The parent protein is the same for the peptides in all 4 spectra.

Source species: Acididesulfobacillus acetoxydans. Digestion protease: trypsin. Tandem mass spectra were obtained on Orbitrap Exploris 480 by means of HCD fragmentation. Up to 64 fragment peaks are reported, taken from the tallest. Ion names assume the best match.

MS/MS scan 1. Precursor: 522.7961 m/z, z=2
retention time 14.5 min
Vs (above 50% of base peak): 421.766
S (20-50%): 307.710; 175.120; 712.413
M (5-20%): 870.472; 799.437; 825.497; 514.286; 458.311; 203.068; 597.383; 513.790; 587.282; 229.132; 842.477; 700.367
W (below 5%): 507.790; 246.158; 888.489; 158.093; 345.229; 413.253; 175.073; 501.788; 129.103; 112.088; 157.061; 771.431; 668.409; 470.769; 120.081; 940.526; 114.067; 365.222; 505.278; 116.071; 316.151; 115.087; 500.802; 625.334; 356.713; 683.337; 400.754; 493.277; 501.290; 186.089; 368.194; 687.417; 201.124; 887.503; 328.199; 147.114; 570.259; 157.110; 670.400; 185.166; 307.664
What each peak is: 112.088 [imm. R-NH3] | 157.110 [y1-H2O] | 158.093 [y1-NH3] | 175.073 [a2] | 175.120 [y1] | 203.068 [b2] | 229.132 [y2-NH3] | 246.158 [y2] | 307.710 [y5²⁺] | 316.151 [b3] | 328.199 [y3-NH3] | 345.229 [y3] | 356.713 [y6-NH3²⁺] | 365.222 [y6²⁺] | 413.253 [y7-NH3²⁺] | 421.766 [y7²⁺] | 458.311 [y4] | 470.769 [y8-NH3²⁺] | 513.790 [precursor-H2O²⁺] | 514.286 [precursor-NH3²⁺] | 570.259 [b5-NH3] | 587.282 [b5] | 597.383 [y5-NH3] | 683.337 [b6-NH3] | 700.367 [b6] | 712.413 [y6-NH3] | 799.437 [b7] | 825.497 [y7-NH3] | 842.477 [a8] | 870.472 [b8] | 940.526 [y8-NH3]
Candidate sequences:
  SDIDRLVAR (confidence 0.99)

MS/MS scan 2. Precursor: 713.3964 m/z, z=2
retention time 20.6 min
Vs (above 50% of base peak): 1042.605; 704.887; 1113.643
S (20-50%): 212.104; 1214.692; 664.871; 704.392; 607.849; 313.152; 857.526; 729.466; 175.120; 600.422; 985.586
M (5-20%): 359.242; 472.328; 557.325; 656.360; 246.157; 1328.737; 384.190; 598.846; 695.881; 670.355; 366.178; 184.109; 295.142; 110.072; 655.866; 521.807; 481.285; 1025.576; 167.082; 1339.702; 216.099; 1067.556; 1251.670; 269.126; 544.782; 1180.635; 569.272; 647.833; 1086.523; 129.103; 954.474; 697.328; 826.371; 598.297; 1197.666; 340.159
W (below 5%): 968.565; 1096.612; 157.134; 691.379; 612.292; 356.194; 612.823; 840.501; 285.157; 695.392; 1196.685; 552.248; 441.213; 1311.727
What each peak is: 175.120 [y1] | 184.109 [a2] | 212.104 [b2] | 216.099 [internal NT] | 246.157 [y2] | 285.157 [a3] | 295.142 [b3-H2O] | 313.152 [b3] | 356.194 [a4] | 359.242 [y3] | 366.178 [b4-H2O] | 384.190 [b4] | 441.213 [b5] | 472.328 [y4] | 521.807 [y9²⁺] | 552.248 [b6-NH3] | 557.325 [y10²⁺] | 569.272 [b6] | 598.846 [y11-H2O²⁺] | 600.422 [y5] | 607.849 [y11²⁺] | 655.866 [y12-H2O²⁺] | 656.360 [y12-NH3²⁺] | 664.871 [y12²⁺] | 697.328 [b7] | 704.392 [precursor-H2O²⁺] | 704.887 [precursor-NH3²⁺] | 729.466 [y6] | 826.371 [b8] | 840.501 [y7-NH3] | 857.526 [y7] | 954.474 [b9] | 968.565 [y8-NH3] | 985.586 [y8] | 1025.576 [y9-NH3] | 1042.605 [y9] | 1067.556 [b10] | 1096.612 [y10-NH3] | 1113.643 [y10] | 1180.635 [b11] | 1196.685 [y11-H2O] | 1197.666 [y11-NH3] | 1214.692 [y11] | 1251.670 [b12] | 1328.737 [y12]
Candidate sequences:
  PNTAGQQEKLLAR (confidence 0.99)

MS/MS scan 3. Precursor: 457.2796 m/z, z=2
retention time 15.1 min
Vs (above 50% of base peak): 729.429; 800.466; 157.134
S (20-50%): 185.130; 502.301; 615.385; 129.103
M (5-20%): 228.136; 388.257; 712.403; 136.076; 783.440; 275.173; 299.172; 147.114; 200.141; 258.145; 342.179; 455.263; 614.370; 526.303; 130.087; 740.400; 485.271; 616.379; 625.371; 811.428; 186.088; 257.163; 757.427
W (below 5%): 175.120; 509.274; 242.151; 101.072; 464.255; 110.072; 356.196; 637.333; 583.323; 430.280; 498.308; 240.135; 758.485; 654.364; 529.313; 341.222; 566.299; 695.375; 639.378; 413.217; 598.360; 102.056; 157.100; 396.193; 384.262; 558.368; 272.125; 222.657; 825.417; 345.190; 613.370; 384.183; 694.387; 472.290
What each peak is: 101.072 [imm. Q] | 129.103 [y1-H2O] | 130.087 [y1-NH3] | 147.114 [y1] | 157.134 [a2] | 185.130 [b2] | 186.088 [internal AN] | 200.141 [internal NL-CO] | 228.136 [internal NL] | 242.151 [internal LQ] | 257.163 [y2-H2O] | 258.145 [y2-NH3] | 275.173 [y2] | 299.172 [b3] | 341.222 [internal LNL] | 342.179 [internal NLN] | 356.196 [internal NLQ] | 388.257 [y3] | 413.217 [internal ANLN] | 455.263 [internal NLNL] | 485.271 [y4-NH3] | 498.308 [a5] | 502.301 [y4] | 509.274 [b5-NH3] | 526.303 [b5] | 598.360 [y5-NH3] | 615.385 [y5] | 712.403 [y6-NH3] | 729.429 [y6] | 783.440 [y7-NH3] | 800.466 [y7]
Candidate sequences:
  LANLNLQK (confidence 0.99)

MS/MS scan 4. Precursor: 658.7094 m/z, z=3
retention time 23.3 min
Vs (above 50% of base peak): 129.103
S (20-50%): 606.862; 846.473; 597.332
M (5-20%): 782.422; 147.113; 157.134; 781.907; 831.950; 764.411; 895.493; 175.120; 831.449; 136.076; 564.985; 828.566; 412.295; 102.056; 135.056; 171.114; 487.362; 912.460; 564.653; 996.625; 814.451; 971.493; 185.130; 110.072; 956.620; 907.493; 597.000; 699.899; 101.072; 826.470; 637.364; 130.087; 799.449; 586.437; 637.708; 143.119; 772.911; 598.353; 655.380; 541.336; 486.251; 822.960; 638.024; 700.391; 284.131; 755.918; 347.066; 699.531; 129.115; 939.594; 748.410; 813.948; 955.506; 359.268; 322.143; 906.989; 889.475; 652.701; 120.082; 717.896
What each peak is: 101.072 [imm. Q] | 102.056 [imm. E] | 129.103 [y1-H2O] | 130.087 [y1-NH3] | 147.113 [y1] | 157.134 [a2] | 185.130 [b2] | 359.268 [y3] | 412.295 [b4] | 487.362 [y4] | 541.336 [b5] | 586.437 [y5] | 597.332 [y16³⁺] | 598.353 [b6] | 637.364 [b7-H2O] | 652.701 [precursor-H2O³⁺] | 655.380 [b7] | 772.911 [y14-H2O²⁺] | 781.907 [y14²⁺] | 799.449 [y15-CH4SO²⁺] | 828.566 [y7] | 831.449 [y15²⁺] | 831.950 [y15²⁺+i] | 895.493 [y16²⁺] | 939.594 [y8-NH3] | 956.620 [y8]
Candidate sequences:
  ALKVEGGM[Oxidation]SEQELVKLVK (confidence 0.99)

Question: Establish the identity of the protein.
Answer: Probable glycine dehydrogenase (decarboxylating) subunit 1 (gcvPA, A0A8S0WHQ8).

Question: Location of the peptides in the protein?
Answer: PNTAGQQEKLLAR (2-14), ALKVEGGMSEQELVKLVK (36-53), LANLNLQK (349-356), SDIDRLVAR (430-438).

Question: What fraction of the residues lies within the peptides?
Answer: 11% of the sequence (48 out of 443 residues).